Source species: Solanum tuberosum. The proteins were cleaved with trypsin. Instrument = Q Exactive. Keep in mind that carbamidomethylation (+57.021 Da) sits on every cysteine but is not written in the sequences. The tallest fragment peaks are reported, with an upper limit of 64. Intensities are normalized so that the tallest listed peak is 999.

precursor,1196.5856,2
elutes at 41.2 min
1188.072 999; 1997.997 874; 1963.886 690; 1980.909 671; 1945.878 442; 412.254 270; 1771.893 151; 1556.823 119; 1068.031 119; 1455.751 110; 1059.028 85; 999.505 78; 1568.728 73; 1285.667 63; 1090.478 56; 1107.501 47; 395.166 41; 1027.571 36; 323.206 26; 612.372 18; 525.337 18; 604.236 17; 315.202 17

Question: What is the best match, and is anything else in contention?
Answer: {"QEHPESQTGIEESTNLSLPPKA": 0.99}

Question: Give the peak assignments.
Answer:
- 1188.072: prec-NH3^2
- 1997.997: y19
- 1963.886: b18-NH3
- 1980.909: b18
- 412.254: y4
- 1771.893: y17
- 1556.823: y15
- 1068.031: y20^2
- 1455.751: y14
- 1059.028: y20-H2O^2
- 999.505: y19^2
- 1285.667: y12
- 1090.478: b10-NH3
- 1107.501: b10
- 395.166: b3
- 1027.571: y10
- 323.206: internal-PPK
- 612.372: y6
- 525.337: y5
- 604.236: b5-NH3
- 315.202: y3

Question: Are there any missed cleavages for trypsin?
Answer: Yes, 1: after K21.

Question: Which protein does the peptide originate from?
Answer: Nucleic acid binding protein (LOC102601596, M1CKN2), residues 319 to 340.